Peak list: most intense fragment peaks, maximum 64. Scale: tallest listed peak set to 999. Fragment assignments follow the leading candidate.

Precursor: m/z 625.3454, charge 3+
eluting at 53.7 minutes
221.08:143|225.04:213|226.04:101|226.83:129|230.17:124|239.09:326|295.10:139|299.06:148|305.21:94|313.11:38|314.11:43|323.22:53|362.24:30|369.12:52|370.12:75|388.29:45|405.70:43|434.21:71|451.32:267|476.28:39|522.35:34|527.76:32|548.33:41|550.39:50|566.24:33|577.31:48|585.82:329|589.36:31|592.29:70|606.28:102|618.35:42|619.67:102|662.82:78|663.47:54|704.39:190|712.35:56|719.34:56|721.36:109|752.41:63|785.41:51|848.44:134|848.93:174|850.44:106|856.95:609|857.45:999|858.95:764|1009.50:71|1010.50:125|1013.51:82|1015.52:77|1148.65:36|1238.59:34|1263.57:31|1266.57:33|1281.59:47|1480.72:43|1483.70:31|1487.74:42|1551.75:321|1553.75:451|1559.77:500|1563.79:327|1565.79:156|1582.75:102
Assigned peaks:
* 451.32 = y_1
* 550.39 = y_2
* 663.47 = y_3
* 585.82 = y_7²⁺
* 362.24 = b_1
* 476.28 = b_2
* 589.36 = b_3
* 704.39 = b_4
* 577.31 = y_7-NH3²⁺
* 619.67 = precursor-NH3³⁺
* 305.21 = intact tag
Possible identities: {"(tmtpro)-GNLDNNQELVK(tmtpro) with a sodium ion in place of a proton (+21.982 Da) (unlocalised)": 0.40}

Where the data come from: Proteins were digested with trypsin. Instrument of acquisition: Orbitrap Fusion Lumos.